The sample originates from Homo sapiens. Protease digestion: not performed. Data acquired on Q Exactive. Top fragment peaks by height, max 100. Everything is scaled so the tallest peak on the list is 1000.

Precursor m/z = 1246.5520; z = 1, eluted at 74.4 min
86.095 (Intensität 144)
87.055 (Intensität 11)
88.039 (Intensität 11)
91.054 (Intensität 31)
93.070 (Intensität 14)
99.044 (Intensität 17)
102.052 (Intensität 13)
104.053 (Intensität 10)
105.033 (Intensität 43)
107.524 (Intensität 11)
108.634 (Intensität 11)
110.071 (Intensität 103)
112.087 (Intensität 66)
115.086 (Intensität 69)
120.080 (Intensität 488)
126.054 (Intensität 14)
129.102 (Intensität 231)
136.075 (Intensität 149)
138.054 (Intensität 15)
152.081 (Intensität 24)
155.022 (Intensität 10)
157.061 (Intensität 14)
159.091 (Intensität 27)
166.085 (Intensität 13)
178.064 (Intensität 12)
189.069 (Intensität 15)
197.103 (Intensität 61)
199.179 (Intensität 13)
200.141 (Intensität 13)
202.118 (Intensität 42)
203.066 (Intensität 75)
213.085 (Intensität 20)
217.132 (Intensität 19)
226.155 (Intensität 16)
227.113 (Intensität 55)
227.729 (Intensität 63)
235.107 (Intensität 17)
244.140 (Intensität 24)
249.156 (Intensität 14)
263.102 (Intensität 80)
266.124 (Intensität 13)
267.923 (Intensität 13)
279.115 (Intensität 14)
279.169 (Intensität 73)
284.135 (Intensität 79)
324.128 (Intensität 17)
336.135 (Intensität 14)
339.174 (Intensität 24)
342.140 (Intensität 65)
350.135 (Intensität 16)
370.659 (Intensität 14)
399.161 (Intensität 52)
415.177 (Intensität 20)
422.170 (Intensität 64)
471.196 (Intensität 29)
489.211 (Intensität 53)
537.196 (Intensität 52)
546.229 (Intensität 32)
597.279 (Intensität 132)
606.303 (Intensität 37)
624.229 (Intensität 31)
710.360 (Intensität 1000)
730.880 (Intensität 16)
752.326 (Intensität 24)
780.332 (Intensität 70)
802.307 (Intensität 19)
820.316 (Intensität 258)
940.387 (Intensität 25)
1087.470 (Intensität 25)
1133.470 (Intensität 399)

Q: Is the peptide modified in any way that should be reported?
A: Yes, it carries cyclisation to pyroglutamate on the N-terminus.

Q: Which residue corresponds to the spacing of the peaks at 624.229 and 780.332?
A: The residue matching the gap of 156.103 is arginine (R), residue mass 156.101.

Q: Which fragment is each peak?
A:
710.36 → y6
120.08 → immonium F
820.32 → b7-NH3
136.08 → immonium Y
86.10 → immonium L/I
263.10 → FD internal
203.07 → DS internal
279.17 → y2
780.33 → b6
112.09 → immonium R-NH3
422.17 → b3
537.20 → b4
606.30 → y5-NH3
624.23 → b5
244.14 → SR internal
235.11 → FD-CO internal
350.14 → FDS internal
189.07 → GM internal
279.12 → MF internal
336.14 → GMF internal
88.04 → immonium D
104.05 → immonium M

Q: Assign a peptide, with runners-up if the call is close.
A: [Gln->pyro-Glu]-QYFDSRGMFI (high)

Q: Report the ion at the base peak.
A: That's y6 at m/z 710.360, in other words the last 6 residues (SRGMFI), charge 1+.